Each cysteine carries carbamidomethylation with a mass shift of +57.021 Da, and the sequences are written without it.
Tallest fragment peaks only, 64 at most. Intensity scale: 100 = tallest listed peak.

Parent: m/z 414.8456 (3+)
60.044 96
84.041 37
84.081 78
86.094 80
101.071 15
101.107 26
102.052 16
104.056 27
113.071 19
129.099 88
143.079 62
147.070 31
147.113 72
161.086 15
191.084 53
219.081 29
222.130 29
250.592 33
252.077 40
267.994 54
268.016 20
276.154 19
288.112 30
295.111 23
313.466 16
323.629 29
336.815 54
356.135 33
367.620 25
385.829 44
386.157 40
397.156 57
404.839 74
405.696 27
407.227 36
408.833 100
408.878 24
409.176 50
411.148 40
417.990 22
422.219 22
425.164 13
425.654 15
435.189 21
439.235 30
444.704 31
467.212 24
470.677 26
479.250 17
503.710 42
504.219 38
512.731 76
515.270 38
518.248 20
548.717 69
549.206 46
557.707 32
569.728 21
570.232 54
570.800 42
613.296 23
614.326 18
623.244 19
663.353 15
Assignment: no reliable match
Observed mass: 1241.515 Da

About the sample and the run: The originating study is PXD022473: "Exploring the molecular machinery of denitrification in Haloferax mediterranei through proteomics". Sample origin: Haloferax mediterranei ATCC 33500. Sample conditions: strain: R-4 (ATCC 33500); material: membrane fraction (detergent micelles); genotype: wild type; treatment: anaerobic with 50 mM nitrate (denitrifying); time: 6 days anaerobic incubation; medium: 20% salt water with 0.5% yeast extract; extract: Triton X-100 solubilised membrane proteins; method: reversed-phase peptide LC, positive ESI QTOF, Auto MS/MS. Digestion protease: trypsin. Spectra were acquired by CID fragmentation.